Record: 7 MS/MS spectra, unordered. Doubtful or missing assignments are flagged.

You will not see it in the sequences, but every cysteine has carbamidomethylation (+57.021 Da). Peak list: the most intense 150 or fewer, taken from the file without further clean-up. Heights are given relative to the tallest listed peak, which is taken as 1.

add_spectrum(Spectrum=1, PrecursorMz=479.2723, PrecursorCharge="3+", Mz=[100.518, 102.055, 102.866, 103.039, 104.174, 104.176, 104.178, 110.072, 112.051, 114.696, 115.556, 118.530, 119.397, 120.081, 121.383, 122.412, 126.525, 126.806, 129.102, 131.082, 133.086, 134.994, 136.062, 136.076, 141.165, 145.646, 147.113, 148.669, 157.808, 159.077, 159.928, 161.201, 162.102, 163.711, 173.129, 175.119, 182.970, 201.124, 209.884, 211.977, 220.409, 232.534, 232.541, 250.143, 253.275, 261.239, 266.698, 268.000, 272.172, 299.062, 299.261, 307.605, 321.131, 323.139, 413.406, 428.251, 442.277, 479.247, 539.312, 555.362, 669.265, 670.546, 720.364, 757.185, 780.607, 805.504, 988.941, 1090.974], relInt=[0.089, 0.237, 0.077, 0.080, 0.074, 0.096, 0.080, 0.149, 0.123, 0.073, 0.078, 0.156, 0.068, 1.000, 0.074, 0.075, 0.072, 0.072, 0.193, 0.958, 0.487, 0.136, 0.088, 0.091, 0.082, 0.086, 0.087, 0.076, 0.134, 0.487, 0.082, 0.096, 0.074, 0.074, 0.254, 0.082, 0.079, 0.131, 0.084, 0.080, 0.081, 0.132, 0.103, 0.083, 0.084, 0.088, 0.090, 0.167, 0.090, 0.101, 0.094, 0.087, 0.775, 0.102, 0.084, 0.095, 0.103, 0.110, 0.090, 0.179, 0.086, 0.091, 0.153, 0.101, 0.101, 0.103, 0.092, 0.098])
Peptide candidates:
1) SASLGSQHLLGLPR 0.99
Matched peaks:
imm. H: 110.072
a2+: 131.082
b2+: 159.077
y1+: 175.119
y2+: 272.172
y4+: 442.277
y10++: 539.312
y5+: 555.362
y7+: 805.504

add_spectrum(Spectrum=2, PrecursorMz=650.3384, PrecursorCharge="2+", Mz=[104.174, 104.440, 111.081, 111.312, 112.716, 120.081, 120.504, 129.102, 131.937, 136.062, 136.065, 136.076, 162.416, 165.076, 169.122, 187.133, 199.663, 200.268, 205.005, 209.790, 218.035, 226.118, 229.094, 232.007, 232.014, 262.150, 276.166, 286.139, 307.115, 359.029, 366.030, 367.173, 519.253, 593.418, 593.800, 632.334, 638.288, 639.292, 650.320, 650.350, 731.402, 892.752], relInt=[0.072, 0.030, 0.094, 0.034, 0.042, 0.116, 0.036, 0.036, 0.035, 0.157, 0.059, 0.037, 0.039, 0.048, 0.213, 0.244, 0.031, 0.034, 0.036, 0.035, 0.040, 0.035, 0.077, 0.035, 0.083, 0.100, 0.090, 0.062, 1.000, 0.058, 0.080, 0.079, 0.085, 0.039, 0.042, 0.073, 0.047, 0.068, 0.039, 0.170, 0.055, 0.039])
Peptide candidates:
1) KVKFYDENTR 0.60
Matched peaks:
imm. F: 120.081
imm. Y: 136.076
y2+: 276.166
y4+: 519.253

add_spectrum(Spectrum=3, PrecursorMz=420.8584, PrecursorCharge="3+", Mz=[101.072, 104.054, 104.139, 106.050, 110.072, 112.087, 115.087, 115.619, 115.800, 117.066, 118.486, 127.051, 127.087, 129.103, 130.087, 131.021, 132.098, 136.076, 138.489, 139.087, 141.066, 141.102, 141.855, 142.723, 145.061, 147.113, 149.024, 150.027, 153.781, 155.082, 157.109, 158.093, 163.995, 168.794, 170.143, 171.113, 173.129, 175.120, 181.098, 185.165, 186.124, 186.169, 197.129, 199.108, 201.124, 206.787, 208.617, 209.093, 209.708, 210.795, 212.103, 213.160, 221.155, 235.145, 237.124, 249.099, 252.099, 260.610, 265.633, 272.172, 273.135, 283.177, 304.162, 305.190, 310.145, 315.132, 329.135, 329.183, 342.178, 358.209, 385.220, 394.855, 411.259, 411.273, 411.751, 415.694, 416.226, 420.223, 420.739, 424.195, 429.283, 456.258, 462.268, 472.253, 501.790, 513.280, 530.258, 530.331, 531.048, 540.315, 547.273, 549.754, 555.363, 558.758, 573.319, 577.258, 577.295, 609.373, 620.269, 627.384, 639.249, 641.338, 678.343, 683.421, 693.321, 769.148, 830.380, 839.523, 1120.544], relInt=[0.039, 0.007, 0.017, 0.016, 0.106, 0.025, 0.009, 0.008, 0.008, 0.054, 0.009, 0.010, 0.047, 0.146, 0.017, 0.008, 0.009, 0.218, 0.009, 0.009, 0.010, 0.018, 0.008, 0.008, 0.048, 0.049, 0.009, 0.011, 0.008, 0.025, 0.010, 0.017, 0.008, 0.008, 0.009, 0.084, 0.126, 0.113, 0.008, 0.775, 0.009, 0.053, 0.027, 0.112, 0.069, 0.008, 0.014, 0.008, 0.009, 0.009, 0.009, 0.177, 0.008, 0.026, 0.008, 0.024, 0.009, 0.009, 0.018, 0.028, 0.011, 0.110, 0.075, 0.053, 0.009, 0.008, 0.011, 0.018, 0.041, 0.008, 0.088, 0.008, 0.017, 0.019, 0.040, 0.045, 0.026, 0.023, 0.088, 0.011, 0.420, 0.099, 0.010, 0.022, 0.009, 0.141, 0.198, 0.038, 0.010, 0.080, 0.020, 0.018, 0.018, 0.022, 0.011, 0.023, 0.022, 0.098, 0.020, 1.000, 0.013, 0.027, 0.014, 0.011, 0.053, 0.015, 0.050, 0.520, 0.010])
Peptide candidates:
1) GSGTQHYPEER 0.99
Matched peaks:
imm. Q: 101.072
imm. H: 110.072
imm. R-NH3: 112.087
a2+: 117.066
b2-H2O+: 127.051
imm. Y: 136.076
b2+: 145.061
y1-H2O+: 157.109
y1-NH3+: 158.093
y1+: 175.120
y4++: 265.633
y2+: 304.162
y6++: 415.694
y4+: 530.258
y9-H2O++: 549.754
y9++: 558.758
y5+: 693.321
y6+: 830.380

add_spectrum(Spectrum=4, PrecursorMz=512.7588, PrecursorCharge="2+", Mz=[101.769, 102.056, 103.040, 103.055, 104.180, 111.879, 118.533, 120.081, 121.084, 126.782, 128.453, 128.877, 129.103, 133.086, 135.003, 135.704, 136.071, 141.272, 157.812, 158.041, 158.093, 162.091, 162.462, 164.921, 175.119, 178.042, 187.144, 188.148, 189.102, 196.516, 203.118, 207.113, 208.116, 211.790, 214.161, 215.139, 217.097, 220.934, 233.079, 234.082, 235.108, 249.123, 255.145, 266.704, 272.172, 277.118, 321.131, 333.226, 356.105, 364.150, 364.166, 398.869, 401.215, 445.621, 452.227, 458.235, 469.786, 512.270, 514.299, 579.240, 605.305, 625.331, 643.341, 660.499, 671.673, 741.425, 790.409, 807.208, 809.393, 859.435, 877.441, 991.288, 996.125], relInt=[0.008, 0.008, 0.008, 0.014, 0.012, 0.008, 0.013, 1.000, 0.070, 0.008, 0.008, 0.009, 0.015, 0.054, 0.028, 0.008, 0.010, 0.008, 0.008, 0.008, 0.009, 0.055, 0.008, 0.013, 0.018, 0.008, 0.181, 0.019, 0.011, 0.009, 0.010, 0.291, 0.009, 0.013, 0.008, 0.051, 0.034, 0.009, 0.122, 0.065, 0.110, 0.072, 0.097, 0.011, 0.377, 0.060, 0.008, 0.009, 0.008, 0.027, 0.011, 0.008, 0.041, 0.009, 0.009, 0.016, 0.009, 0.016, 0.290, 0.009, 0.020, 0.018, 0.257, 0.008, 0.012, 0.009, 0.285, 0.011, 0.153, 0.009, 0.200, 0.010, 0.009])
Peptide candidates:
1) FSFEIEPR 0.99
Matched peaks:
imm. E: 102.056
imm. F: 120.081
imm. F M+1: 121.084
y1-NH3+: 158.093
y1+: 175.119
a2+: 207.113
a2+ M+1: 208.116
b2-H2O+: 217.097
b2+: 235.108
int FE-CO: 249.123
y2-NH3+: 255.145
y2+: 272.172
int FE: 277.118
int SFE: 364.150
b3-H2O+: 364.166
y3+: 401.215
y5-H2O+: 625.331
y5+: 643.341
y6+: 790.409
y7-H2O+: 859.435
y7+: 877.441

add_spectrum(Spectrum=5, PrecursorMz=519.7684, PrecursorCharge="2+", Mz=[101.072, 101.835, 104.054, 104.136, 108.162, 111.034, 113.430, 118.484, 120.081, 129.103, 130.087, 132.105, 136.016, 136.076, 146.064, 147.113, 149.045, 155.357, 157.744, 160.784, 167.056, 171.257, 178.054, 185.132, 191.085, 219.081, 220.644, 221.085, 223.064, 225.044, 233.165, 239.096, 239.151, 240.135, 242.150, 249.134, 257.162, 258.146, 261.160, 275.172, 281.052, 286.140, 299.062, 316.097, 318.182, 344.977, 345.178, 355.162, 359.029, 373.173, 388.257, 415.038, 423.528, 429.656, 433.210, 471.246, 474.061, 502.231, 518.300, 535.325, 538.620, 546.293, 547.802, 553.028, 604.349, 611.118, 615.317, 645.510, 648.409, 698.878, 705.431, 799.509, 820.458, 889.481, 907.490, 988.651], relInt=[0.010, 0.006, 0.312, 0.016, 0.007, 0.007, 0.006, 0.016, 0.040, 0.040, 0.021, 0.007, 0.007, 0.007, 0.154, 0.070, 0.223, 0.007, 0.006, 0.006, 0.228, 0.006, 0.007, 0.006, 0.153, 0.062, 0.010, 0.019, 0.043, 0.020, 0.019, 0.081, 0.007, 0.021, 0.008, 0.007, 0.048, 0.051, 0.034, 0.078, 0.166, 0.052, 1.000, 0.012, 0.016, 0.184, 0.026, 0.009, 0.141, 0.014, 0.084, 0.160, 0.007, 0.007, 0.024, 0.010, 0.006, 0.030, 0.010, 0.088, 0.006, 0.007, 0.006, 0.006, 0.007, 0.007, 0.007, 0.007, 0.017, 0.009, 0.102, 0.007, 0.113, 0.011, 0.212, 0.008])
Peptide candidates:
1) MSDGLFLQK 0.99
Matched peaks:
imm. Q: 101.072
imm. M: 104.054
imm. F: 120.081
y1-H2O+: 129.103
y1-NH3+: 130.087
y1+: 147.113
a2+: 191.085
b2+: 219.081
y2-H2O+: 257.162
y2-NH3+: 258.146
y2+: 275.172
int DGL: 286.140
b3-H2O+: 316.097
int GLF: 318.182
int SDGL: 373.173
y3+: 388.257
int DGLF: 433.210
y4+: 535.325
y5+: 648.409
y6+: 705.431
y7+: 820.458
y8-H2O+: 889.481
y8+: 907.490

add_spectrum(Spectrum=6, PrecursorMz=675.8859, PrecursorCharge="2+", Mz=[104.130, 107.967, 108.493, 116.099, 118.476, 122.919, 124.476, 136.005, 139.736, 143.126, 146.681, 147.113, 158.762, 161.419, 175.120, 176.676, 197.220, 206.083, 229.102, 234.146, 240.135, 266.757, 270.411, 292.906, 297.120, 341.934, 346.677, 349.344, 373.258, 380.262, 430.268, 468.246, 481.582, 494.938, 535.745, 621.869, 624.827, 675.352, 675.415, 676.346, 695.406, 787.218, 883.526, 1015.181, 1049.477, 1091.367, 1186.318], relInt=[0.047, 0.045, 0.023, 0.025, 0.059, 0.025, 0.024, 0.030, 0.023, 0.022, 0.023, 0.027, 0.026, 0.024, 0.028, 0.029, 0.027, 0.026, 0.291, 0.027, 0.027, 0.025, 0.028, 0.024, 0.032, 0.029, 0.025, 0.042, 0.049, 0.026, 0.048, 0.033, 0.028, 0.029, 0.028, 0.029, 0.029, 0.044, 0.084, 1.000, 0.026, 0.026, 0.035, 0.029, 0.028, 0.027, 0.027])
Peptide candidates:
1) [-17.0265]-QKIDPVASVPVSK 0.90
Matched peaks:
y1+: 147.113
y2+: 234.146
b2+: 240.135
y4+: 430.268
b4+: 468.246
y9+: 883.526

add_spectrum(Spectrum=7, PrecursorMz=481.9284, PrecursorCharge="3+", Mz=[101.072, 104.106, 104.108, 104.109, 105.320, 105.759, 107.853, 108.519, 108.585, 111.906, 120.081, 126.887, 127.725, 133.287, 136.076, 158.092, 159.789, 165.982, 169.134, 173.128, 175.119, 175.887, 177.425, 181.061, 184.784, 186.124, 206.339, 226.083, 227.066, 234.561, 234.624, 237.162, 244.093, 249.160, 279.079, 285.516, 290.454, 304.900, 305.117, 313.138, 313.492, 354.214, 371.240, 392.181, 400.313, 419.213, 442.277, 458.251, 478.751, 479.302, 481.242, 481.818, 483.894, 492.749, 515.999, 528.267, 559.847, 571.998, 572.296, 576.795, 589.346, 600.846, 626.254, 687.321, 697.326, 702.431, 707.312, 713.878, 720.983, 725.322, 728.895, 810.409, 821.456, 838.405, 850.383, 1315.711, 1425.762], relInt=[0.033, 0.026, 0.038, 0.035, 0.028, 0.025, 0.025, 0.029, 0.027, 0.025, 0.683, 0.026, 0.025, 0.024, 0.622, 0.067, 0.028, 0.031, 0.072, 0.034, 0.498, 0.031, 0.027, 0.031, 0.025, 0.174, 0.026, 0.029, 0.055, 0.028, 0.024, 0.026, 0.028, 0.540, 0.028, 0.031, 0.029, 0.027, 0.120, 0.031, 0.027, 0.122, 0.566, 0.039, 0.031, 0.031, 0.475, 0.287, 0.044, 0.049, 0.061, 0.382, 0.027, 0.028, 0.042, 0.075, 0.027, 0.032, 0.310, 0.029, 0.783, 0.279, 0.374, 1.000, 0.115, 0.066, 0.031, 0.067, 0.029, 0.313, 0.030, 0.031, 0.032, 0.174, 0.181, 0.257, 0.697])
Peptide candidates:
1) QDNERVLFAPVR 0.99
Matched peaks:
a1+: 101.072
imm. F: 120.081
y1-NH3+: 158.092
y1+: 175.119
y3++: 186.124
b2-H2O+: 226.083
b2-NH3+: 227.066
b2+: 244.093
b5-H2O++: 313.138
y3-NH3+: 354.214
y3+: 371.240
b7-H2O++: 419.213
y4+: 442.277
y8++: 479.302
b8-H2O++: 492.749
b9-H2O++: 528.267
b10-H2O++: 576.795
y5+: 589.346
y10++: 600.846
b5-NH3+: 626.254
y6+: 702.431
b6-NH3+: 725.322
b7-NH3+: 838.405
y11+: 1315.711

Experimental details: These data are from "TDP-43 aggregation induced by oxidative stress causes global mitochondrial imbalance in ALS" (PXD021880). The sample under study is from Mus musculus. The peptides come from proteins digested with trypsin. Acquisition instrument: Q Exactive HF. Where isotope peaks gave a fragment's charge, it was converted to its singly charged m/z.